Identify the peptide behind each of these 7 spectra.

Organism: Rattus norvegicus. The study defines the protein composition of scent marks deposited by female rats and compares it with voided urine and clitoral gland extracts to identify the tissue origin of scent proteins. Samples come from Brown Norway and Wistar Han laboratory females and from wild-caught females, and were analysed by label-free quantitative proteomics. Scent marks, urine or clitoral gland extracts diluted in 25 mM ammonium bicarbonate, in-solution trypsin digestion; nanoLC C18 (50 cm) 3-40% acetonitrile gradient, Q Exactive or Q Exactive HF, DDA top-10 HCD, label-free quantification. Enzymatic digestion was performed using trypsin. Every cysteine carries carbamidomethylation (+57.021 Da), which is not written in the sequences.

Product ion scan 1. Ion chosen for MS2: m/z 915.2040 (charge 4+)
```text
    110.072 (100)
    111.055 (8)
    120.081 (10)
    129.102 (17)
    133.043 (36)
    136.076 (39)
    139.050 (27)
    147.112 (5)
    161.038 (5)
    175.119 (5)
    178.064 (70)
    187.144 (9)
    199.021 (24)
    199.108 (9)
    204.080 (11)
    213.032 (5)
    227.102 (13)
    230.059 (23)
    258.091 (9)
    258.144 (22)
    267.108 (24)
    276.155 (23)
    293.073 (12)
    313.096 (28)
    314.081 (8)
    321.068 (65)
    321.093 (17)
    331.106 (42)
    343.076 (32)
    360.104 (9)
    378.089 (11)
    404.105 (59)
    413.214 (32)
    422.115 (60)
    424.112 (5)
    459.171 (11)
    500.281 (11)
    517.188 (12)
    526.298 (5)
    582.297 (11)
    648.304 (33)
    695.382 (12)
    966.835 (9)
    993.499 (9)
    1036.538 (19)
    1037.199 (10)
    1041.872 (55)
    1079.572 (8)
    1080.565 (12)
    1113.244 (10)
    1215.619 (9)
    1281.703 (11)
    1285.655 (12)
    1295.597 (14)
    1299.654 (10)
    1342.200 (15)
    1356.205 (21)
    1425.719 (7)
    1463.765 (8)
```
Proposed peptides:
1. CCTLPEAQRLPCVEDYLSAILNRLCVLHEK, high, 90%
Peak identities: 110.072 is imm H, 129.102 is y1-H2O, 133.043 is a1, 136.076 is imm Y, 147.112 is y1, 199.108 is int(PE-CO), 227.102 is int(PE), 258.091 is int(PC), 258.144 is y2-H2O, 267.108 is int(HE), 276.155 is y2, 293.073 is a2, 321.068 is b2, 404.105 is b3-H2O, 413.214 is y3, 422.115 is b3, 517.188 is b4-H2O, 526.298 is y4, 582.297 is int(PEAQR), 695.382 is int(PEAQRL), 1041.872 is y26^3, 1079.572 is y27^3, 1113.244 is y28^3, 1281.703 is y10

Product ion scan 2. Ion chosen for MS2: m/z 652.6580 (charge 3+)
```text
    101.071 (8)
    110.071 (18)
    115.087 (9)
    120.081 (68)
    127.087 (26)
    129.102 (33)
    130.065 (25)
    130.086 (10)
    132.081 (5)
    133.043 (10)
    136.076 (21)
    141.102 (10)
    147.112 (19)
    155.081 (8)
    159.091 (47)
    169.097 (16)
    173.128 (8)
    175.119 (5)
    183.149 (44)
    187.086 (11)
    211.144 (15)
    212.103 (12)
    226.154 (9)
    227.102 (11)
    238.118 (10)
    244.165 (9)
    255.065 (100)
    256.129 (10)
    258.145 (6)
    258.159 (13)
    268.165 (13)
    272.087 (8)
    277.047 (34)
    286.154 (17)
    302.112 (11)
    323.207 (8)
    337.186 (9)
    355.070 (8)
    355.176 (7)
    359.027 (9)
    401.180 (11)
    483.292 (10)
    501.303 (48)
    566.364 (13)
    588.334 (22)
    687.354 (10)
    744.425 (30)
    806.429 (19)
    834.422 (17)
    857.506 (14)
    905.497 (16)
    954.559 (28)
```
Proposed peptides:
1. VWDCSWPAPLGVSPGTVK, high, 90%
Peak identities: 129.102 is y1-H2O, 130.086 is y1-NH3, 133.043 is imm C(cam), 147.112 is y1, 159.091 is imm W, 238.118 is int(PGT-H2O), 256.129 is int(PGT), 258.145 is int(GTV), 258.159 is a2, 268.165 is int(PLG), 286.154 is b2, 355.176 is int(WPA), 401.180 is b3, 483.292 is y5-H2O, 501.303 is y5, 588.334 is y6, 744.425 is y8, 857.506 is y9, 954.559 is y10

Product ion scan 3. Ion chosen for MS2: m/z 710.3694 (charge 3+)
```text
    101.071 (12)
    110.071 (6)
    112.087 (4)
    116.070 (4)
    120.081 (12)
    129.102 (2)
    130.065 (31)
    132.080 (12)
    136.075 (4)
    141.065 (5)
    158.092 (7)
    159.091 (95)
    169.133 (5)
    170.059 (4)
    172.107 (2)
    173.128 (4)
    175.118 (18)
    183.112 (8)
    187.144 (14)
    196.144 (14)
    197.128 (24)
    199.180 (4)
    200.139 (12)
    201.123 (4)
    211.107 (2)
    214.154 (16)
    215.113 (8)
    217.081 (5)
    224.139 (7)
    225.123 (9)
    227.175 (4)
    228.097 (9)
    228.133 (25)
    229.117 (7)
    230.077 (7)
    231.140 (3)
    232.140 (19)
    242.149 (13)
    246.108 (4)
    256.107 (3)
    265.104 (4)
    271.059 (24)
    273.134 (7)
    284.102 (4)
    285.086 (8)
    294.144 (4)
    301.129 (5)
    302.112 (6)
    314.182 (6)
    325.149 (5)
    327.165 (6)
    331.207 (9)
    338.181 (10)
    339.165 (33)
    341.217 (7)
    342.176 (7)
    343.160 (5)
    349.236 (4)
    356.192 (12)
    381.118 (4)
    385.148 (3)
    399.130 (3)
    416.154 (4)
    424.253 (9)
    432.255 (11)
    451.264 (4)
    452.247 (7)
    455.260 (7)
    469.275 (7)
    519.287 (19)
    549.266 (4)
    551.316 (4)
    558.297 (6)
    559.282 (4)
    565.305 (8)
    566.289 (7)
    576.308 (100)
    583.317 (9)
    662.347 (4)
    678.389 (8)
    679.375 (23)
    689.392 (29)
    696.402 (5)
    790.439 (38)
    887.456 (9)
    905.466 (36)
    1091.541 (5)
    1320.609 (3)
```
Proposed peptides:
1. QLNLNLLDNWDTLGSTVGR, very high, 99%
Peak identities: 101.071 is a1, 112.087 is imm R-NH3, 158.092 is y1-NH3, 159.091 is imm W, 173.128 is int(TV-CO), 175.118 is y1, 183.112 is int(TV-H2O), 199.180 is int(LL-CO), 200.139 is int(LN-CO), 201.123 is int(TV), 214.154 is a2, 215.113 is y2-NH3, 217.081 is int(DT), 224.139 is b2-H2O, 225.123 is b2-NH3, 227.175 is int(LL), 228.097 is int(GST-H2O), 228.133 is int(LN), 229.117 is int(LD), 230.077 is int(DN), 232.140 is y2, 242.149 is b2, 246.108 is int(GST), 273.134 is int(NW-CO), 301.129 is int(NW), 302.112 is int(WD), 314.182 is y3-NH3, 331.207 is y3, 338.181 is b3-H2O, 339.165 is b3-NH3, 341.217 is int(LNL), 342.176 is int(NLN), 343.160 is int(LDN), 356.192 is b3, 416.154 is int(DNW), 432.255 is y4, 451.264 is b4-H2O, 452.247 is b4-NH3, 455.260 is int(LNLN), 469.275 is b4, 519.287 is y5, 558.297 is y6-H2O, 559.282 is y6-NH3, 565.305 is b5-H2O, 566.289 is b5-NH3, 576.308 is y6, 583.317 is b5, 678.389 is b6-H2O, 679.375 is b6-NH3, 689.392 is y7, 696.402 is b6, 790.439 is y8, 887.456 is y16^2, 905.466 is y9, 1091.541 is y10, 1320.609 is y12

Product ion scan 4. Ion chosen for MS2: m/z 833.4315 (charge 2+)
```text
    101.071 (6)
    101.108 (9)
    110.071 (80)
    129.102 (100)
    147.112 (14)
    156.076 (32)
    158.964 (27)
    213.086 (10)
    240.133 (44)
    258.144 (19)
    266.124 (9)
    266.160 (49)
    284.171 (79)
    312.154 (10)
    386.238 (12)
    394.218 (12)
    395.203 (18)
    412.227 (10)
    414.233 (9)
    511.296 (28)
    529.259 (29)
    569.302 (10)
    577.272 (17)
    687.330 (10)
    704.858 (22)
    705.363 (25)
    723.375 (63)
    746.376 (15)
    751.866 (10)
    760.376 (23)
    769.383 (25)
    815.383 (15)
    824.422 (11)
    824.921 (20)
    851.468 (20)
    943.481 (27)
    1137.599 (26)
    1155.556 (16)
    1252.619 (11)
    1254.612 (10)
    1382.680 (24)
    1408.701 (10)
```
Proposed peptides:
1. KEGVDGTQKPDVQHK, very high, 99%
Peak identities: 101.071 is imm Q, 101.108 is a1, 110.071 is imm H, 129.102 is y1-H2O, 147.112 is y1, 213.086 is int(PD), 240.133 is b2-H2O, 258.144 is b2, 266.124 is int(QH), 266.160 is y2-H2O, 284.171 is y2, 312.154 is int(PDV), 386.238 is a4, 394.218 is y3-H2O, 395.203 is y3-NH3, 412.227 is y3, 414.233 is b4, 511.296 is y4, 529.259 is b5, 569.302 is y10^2, 577.272 is int(PDVQH), 687.330 is b7, 704.858 is y13^2, 705.363 is y6-H2O, 723.375 is y6, 751.866 is b14-NH3^2, 760.376 is b14^2, 769.383 is y14^2, 815.383 is b8, 824.422 is parent-H2O^2, 824.921 is parent-NH3^2, 851.468 is y7, 943.481 is b9, 1137.599 is y10, 1155.556 is b11, 1252.619 is y11, 1254.612 is b12, 1382.680 is b13, 1408.701 is y13

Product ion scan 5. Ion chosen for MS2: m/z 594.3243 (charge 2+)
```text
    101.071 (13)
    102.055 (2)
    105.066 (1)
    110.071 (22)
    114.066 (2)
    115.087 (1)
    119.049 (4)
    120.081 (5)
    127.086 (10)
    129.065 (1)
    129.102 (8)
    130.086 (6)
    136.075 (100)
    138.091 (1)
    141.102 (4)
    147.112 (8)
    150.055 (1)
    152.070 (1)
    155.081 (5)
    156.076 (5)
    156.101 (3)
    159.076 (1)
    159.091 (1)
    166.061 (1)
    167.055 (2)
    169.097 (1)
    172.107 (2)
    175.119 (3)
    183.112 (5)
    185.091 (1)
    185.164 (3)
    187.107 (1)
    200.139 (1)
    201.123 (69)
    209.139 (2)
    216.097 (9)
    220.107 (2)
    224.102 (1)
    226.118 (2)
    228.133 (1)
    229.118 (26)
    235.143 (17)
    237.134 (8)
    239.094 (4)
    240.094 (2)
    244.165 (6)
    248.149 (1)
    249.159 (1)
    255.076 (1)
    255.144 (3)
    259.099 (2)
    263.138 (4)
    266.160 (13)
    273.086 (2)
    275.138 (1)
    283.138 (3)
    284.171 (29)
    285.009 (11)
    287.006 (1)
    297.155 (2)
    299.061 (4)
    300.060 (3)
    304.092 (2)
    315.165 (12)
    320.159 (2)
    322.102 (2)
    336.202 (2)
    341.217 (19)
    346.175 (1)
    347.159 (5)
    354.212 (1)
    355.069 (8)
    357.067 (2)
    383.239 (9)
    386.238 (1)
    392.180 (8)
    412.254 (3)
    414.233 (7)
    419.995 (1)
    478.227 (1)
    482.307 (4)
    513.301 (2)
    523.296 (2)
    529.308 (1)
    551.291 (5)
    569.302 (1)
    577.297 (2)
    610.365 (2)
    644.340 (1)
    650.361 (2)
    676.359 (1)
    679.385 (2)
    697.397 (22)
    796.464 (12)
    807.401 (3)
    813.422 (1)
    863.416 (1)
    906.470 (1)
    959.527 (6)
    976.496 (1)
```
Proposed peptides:
1. DLYVSQVVHK, very high, 99%
Peak identities: 101.071 is imm Q, 110.071 is imm H, 129.102 is y1-H2O, 130.086 is y1-NH3, 136.075 is imm Y, 147.112 is y1, 169.097 is int(VS-H2O), 187.107 is int(VS), 200.139 is int(QV-CO), 201.123 is a2, 209.139 is int(VH-CO), 216.097 is int(SQ), 228.133 is int(QV), 229.118 is b2, 235.143 is int(YV-CO), 237.134 is int(VH), 263.138 is int(YV), 266.160 is y2-H2O, 284.171 is y2, 297.155 is int(VSQ-H2O), 315.165 is int(VSQ), 336.202 is int(VVH), 383.239 is y3, 392.180 is b3, 414.233 is int(VSQV), 478.227 is int(YVSQ), 482.307 is y4, 610.365 is y5, 679.385 is y6-H2O, 697.397 is y6, 796.464 is y7, 959.527 is y8

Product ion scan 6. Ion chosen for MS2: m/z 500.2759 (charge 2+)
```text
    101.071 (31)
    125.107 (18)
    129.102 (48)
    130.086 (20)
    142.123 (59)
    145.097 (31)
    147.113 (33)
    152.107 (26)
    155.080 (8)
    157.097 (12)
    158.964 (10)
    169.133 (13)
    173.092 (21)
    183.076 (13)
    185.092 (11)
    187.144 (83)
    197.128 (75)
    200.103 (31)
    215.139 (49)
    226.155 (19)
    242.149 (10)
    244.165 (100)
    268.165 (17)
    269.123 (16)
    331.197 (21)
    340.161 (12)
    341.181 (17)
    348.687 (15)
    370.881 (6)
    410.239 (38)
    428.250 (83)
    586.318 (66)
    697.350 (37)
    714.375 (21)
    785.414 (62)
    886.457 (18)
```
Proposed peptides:
1. LTAQSAPSPK, very high, 99%
Peak identities: 101.071 is imm Q, 129.102 is y1-H2O, 130.086 is y1-NH3, 145.097 is int(TA-CO), 147.113 is y1, 155.080 is int(TA-H2O), 157.097 is int(PS-CO), 173.092 is int(TA), 185.092 is int(PS), 187.144 is a2, 197.128 is b2-H2O, 200.103 is int(AQ), 215.139 is b2, 226.155 is y2-H2O, 244.165 is y2, 268.165 is b3-H2O, 331.197 is y3, 348.687 is y7-H2O^2, 410.239 is y4-H2O, 428.250 is y4, 586.318 is y6, 697.350 is y7-NH3, 714.375 is y7, 785.414 is y8, 886.457 is y9

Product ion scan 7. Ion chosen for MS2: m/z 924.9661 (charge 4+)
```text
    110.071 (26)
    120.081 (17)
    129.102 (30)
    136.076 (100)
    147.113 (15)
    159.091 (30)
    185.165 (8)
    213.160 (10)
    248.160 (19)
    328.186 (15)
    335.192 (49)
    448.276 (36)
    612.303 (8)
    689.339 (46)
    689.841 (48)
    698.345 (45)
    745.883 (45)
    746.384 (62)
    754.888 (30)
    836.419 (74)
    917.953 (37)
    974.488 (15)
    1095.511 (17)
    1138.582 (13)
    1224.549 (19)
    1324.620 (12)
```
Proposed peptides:
1. VSDAHLDRVETATIYYLVLDVVESDCWVLSTK, high, 90%
Peak identities: 110.071 is imm H, 129.102 is y1-H2O, 136.076 is imm Y, 147.113 is y1, 159.091 is imm W, 185.165 is int(LV-CO), 213.160 is int(LV), 248.160 is y2, 328.186 is int(VLD), 335.192 is y3, 448.276 is y4, 612.303 is b11^2, 689.339 is b13-H2O^2, 689.841 is b13-H2O^2 M+1, 698.345 is b13^2, 745.883 is b14-H2O^2, 746.384 is b14-H2O^2 M+1, 754.888 is b14^2, 836.419 is b15^2, 917.953 is b16^2, 974.488 is b17^2, 1095.511 is y9, 1224.549 is y10